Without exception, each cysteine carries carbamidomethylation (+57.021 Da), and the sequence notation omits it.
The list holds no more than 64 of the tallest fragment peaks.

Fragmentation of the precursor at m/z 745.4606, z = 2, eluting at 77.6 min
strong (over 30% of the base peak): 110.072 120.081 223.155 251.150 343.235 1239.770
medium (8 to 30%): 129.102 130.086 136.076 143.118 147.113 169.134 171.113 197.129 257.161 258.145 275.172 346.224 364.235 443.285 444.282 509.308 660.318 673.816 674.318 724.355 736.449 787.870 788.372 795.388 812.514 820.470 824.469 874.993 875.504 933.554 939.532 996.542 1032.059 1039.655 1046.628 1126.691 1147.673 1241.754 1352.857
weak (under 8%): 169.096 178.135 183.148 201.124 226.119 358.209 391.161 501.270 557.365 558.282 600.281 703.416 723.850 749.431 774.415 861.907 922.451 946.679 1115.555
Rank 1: HLLSNLAAILTPVK (0.99)
Modified residues: none
Formula: C69H120N18O18
Monoisotopic mass: 1488.9028 Da
Precursor mass error: +2.6 ppm
Backbone bonds with an ion: 10 of 13
Protein: Zinc finger protein 618 (ZNF618, Q5T7W0)
Organism: Homo sapiens
Explained peaks: 147.113 [y1], 343.235 [y3], 444.282 [y4], 557.365 [y5], 1039.655 [y10], 1126.691 [y11], 1239.770 [y12], 1352.857 [y13], 251.150 [b2], 364.235 [b3], 749.431 [b7], 820.470 [b8], 933.554 [b9], 1046.628 [b10], 1147.673 [b11], 129.102 [y1-H2O], 130.086 [y1-NH3], 346.224 [b3-H2O], 223.155 [a2], 736.449 [precursor-H2O^2], 169.134 [internal PV-CO], 197.129 [internal PV], 201.124 [internal LS], 110.072 [Imm-H]

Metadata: The sample is from Homo sapiens. Sample conditions: strain: U2OS; treatment: untreated; time: 0 h; extract: His10-SUMO-2 conjugate purification (denaturing). The digesting enzyme was trypsin. Fragmentation type: HCD.